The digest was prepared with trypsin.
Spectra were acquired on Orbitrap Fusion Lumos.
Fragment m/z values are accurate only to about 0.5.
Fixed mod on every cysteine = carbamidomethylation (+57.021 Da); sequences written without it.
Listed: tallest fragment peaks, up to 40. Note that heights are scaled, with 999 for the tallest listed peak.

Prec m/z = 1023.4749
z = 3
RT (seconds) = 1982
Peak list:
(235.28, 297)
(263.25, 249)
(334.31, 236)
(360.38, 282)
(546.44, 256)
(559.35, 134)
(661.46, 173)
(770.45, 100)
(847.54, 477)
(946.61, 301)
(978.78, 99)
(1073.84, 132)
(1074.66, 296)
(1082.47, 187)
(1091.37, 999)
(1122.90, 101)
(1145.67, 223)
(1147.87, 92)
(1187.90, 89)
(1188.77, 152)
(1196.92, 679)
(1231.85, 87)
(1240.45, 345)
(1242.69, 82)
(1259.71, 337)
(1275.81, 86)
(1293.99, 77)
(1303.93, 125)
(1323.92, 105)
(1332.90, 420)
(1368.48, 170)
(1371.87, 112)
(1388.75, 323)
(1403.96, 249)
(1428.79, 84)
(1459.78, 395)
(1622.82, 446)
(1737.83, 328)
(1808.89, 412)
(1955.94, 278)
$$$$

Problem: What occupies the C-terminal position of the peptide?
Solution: R, arginine.

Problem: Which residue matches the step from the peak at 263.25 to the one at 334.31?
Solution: The difference is 71.06, which corresponds to alanine (A), residue mass 71.04.

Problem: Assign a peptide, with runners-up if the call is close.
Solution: YVAAGGASPNPQFADYAENAQVWDADGKR
ID confidence: very high
Not ruled out: none close

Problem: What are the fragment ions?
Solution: 360.38 is y3+, 546.44 is y5+, 661.46 is y6+, 847.54 is y7+, 946.61 is y8+, 1074.66 is y9+, 1145.67 is y10+, 1259.71 is y11+, 1388.75 is y12+, 1459.78 is y13+, 1622.82 is y14+, 1737.83 is y15+, 1808.89 is y16+, 1955.94 is y17+, 978.78 is y17++, 1091.37 is y19++, 1147.87 is y20++, 1196.92 is y21++, 1240.45 is y22++, 1275.81 is y23++, 1332.90 is y25++, 1368.48 is y26++, 1403.96 is y27++, 263.25 is b2+, 334.31 is b3+, 1187.90 is y21-H2O++, 1323.92 is y25-H2O++, 1428.79 is b15-H2O+, 235.28 is a2+, 1242.69 is b13-H2O+ or y11-NH3+

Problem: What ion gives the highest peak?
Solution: The identity of the m/z 1091.37 peak is y19++: the last 19 residues (PQFADYAENAQVWDADGKR), charge 2+.

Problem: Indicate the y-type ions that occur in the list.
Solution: y3, y5, y6, y7, y8, y9, y10, y11, y12, y13, y14, y15, y16, y17, y19, y20, y21, y22, y23, y25, y26 and y27.

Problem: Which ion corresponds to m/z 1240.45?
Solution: m/z 1240.45, ion y22++, the last 22 residues (SPNPQFADYAENAQVWDADGKR), charge 2+.

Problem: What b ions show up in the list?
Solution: b2 and b3.